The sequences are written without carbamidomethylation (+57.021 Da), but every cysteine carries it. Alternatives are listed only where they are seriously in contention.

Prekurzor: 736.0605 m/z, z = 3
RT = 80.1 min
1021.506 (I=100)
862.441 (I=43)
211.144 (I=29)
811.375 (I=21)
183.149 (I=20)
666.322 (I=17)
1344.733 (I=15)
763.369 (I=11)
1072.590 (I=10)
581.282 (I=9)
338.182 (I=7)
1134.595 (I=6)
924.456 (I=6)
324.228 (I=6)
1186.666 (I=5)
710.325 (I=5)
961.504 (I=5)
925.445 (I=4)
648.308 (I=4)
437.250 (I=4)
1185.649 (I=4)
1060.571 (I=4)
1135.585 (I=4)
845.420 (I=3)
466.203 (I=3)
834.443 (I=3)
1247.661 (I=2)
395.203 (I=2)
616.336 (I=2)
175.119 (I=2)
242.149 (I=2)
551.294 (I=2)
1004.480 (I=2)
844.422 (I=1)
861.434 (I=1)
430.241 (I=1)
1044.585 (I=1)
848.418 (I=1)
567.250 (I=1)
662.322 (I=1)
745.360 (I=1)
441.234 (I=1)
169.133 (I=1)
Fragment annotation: 175.119 [y1] | 395.203 [y3] | 581.282 [y4] | 710.325 [y5] | 811.375 [y6] | 924.456 [y7] | 1021.506 [y8] | 1134.595 [y9] | 1344.733 [y11] | 338.182 [b3] | 437.250 [b4] | 551.294 [b5] | 666.322 [b6] | 763.369 [b7] | 862.441 [b8] | 1185.649 [b11] | 1004.480 [y8-NH3] | 648.308 [b6-H2O] | 745.360 [b7-H2O] | 844.422 [b8-H2O] | 845.420 [b8-NH3] | 834.443 [a8] | 183.149 [int PL-CO] | 211.144 [int PL] | 324.228 [int PLL] | 441.234 [int PLTE] | 466.203 [int HVND]
Interpretation: VTHVNDPVPLLPLTEWGYR
ID confidence: high, 99%
Close rivals: n/a
Molecular formula: C103H156N26O28 | Monoisotopic mass: 2205.1582 Da | Precursor mass error: +0.6 ppm | Matched intensity: 87% | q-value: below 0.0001 | Organism: Sordaria macrospora

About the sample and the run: Species sampled: Sordaria macrospora. The sample: strain: R19027 (wild type); genotype: wild type; genome: PRJNA391581; material: mycelium; time: 7 days; medium: BMM liquid medium; method: trypsin digestion, pH 8. The proteins were cleaved with trypsin.